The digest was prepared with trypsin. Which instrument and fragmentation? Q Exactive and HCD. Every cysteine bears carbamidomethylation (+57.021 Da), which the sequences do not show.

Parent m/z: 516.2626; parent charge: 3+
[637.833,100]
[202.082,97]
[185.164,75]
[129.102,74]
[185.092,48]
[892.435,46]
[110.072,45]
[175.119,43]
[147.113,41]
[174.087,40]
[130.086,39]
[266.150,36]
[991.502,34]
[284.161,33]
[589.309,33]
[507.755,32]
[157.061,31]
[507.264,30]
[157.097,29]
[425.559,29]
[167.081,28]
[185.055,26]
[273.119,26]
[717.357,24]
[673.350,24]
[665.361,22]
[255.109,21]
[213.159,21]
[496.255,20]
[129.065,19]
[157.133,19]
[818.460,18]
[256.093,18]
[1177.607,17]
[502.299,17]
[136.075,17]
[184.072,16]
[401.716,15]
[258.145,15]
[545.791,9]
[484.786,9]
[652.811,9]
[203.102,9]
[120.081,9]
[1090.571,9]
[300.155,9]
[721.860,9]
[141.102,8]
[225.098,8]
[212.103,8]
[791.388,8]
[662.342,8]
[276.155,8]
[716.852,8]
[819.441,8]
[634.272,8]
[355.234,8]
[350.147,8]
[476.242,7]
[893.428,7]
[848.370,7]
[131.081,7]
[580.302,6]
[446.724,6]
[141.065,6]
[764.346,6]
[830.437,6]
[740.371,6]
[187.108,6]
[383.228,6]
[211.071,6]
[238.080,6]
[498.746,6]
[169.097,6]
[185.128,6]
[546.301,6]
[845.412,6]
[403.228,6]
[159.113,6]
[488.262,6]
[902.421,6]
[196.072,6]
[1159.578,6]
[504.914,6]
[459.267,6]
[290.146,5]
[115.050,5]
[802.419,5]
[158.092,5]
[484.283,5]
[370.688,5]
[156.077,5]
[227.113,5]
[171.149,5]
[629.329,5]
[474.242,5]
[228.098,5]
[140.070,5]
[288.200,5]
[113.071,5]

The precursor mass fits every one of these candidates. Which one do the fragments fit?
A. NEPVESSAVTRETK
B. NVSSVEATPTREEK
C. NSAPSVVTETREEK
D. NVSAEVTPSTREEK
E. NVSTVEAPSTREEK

Best fit: C

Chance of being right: 99%
Peak labels:
y11 2+	637.833
b2	202.082
y1-H2O	129.102
y7	892.435
y1	147.113
a2	174.087
y1-NH3	130.086
internal PSV-H2O	266.150
y8	991.502
internal PSV	284.161
y10 2+	589.309
y11 3+	425.559
b2-NH3	185.055
b3	273.119
y12 2+	673.350
b3-H2O	255.109
y8 2+	496.255
b3-NH3	256.093
y10	1177.607
b2-H2O	184.072
y2-H2O	258.145
y9 2+	545.791
y3 2+	203.102
y9	1090.571
y6	791.388
y5	662.342
y2	276.155
y10-H2O 2+	580.302
y7 2+	446.724
internal PSVV	383.228